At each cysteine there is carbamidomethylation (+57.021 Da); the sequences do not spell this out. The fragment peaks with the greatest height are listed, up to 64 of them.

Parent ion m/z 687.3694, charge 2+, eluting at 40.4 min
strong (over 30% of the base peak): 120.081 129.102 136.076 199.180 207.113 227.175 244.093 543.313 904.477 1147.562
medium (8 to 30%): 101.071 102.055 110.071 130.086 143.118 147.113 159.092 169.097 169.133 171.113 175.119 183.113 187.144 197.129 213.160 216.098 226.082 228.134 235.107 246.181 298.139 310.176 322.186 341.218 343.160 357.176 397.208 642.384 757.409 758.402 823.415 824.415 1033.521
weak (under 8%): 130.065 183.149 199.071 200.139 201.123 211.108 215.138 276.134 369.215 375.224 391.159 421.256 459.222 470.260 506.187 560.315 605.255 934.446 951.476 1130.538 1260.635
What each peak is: {"543.31": "y5", "199.18": "a2", "120.08": "F immonium", "129.10": "y1-H2O", "227.18": "b2", "904.48": "y8", "244.09": "int. NE", "1147.56": "y10", "757.41": "y7", "298.14": "int. PAE", "642.38": "y6", "147.11": "y1", "397.21": "int. VPAE", "216.10": "int. NE-CO", "228.13": "int. LN", "246.18": "y2", "1033.52": "y9", "341.22": "b3", "130.09": "y1-NH3", "226.08": "int. NE-H2O", "102.06": "E immonium", "169.10": "int. PA", "197.13": "int. VP", "357.18": "int. LNE", "169.13": "int. VP-CO", "506.19": "int. NEFD", "470.26": "b4", "391.16": "int. NEF", "200.14": "int. LN-CO", "1130.54": "y10-NH3", "375.22": "y3", "459.22": "int. FDVP"}
Best hit: ILNEFDVPAEVK
Chance of being right: 99%
Could also be: n/a
PTMs: none
Formula: C63H100N14O20
Precursor error: +0.3 ppm
Measured neutral mass: 1372.724 Da
Residues the ladder does not order: P8-A9

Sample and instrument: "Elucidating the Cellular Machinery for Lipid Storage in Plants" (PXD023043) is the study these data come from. Origin (species): Nicotiana benthamiana. The study searches for proteins that interact with lipid droplet biogenesis factors in plants. GFP-tagged Arabidopsis LDIP and SEIPIN1 (with or without co-expressed LEC2) or free GFP were transiently expressed in Nicotiana benthamiana leaves and captured on GFP-Trap beads, and co-purified proteins were identified by mass spectrometry. Conditions of this sample: material: leaf GFP affinity capture eluate; extract: GFP-Trap pull-down, in-gel trypsin digest. The sample was digested using trypsin. Instrument for these spectra: Q Exactive.